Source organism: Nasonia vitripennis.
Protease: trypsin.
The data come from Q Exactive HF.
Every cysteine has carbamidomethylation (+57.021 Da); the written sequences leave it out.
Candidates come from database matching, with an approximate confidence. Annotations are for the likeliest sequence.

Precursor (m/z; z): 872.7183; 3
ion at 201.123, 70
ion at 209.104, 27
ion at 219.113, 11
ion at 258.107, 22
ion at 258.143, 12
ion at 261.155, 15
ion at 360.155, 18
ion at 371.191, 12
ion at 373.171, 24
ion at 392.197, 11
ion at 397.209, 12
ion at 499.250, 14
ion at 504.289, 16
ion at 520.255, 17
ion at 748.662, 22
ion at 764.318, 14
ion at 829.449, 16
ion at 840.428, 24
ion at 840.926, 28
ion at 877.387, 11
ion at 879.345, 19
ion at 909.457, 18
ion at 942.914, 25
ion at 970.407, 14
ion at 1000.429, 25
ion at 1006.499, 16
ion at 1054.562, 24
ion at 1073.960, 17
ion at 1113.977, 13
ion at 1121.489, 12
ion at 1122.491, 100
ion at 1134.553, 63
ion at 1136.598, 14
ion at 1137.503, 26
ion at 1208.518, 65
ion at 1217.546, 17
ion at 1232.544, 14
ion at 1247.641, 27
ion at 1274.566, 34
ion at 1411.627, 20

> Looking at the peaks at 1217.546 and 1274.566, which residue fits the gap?
For a gap of 57.020, the match is glycine (G), with residue mass 57.021.

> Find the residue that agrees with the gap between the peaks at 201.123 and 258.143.
They sit 57.020 apart, and that matches glycine (G) (residue mass 57.021).

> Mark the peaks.
y2 261.155 | y3 392.197 | y4 520.255 | y6 764.318 | y7 879.345 | y10 1217.546 | y11 1274.566 | y12 1411.627 | y15 2+ 877.387 | y16 2+ 942.914 | y17 2+ 1000.429 | y18 2+ 1073.960 | y19 2+ 1122.491 | y21 2+ 1208.518 | b2 201.123 | b3 258.143 | b4 373.171 | y19-NH3 2+ 1113.977 | DPF internal 360.155

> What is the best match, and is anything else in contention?
TVGDPFDMNVEHGPQIDEDQMNK
Match confidence: 99%
Apparently also in the isolation window: ADALQIGAAQFEQQAGK, 2+, precursor 873.44. Ions: b3 258.107 | b4 371.191 | b5 499.250 | y9 1006.499 | y11 1134.553 | y12 1247.641